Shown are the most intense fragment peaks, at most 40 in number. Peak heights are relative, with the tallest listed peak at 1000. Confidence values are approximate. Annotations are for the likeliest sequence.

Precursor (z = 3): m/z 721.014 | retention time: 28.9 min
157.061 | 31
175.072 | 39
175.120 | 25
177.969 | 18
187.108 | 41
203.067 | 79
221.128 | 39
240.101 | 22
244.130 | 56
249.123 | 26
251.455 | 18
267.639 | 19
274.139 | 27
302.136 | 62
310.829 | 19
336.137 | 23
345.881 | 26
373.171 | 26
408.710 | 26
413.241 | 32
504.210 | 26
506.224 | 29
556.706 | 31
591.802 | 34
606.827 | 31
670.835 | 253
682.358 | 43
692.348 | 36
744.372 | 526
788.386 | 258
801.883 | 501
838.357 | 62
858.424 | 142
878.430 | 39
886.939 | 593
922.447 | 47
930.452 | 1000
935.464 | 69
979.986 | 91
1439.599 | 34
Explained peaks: 175.120 [y1+ +R]; 682.358 [y6+]; 591.802 [y10++]; 670.835 [y12++ +GT]; 744.372 [y13++ +F]; 801.883 [y14++ +D]; 858.424 [y15++ +L]; 886.939 [y16++ +G]; 930.452 [y17++ +S]; 979.986 [y18++ +V]; 203.067 [b2+ +SD]; 302.136 [b3+ +V]; 878.430 [y16-NH3++]; 175.072 [a2+]; 274.139 [a3+]; 187.108 [int. VS]; 244.130 [int. VSG]; 373.171 [int. SGLD]
Interpretation: SDVSGLDFGTENTRPVHSSR
Confidence: very strong, 99%
Modified residues: none; Monoisotopic mass: 2160.0196 Da; Matched intensity: 80%; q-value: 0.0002

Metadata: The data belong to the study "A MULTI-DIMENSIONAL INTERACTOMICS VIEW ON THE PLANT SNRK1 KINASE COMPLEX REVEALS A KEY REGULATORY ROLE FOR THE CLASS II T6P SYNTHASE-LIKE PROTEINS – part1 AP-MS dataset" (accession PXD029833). Sample: Arabidopsis thaliana. The protein sample was treated with trypsin for digestion.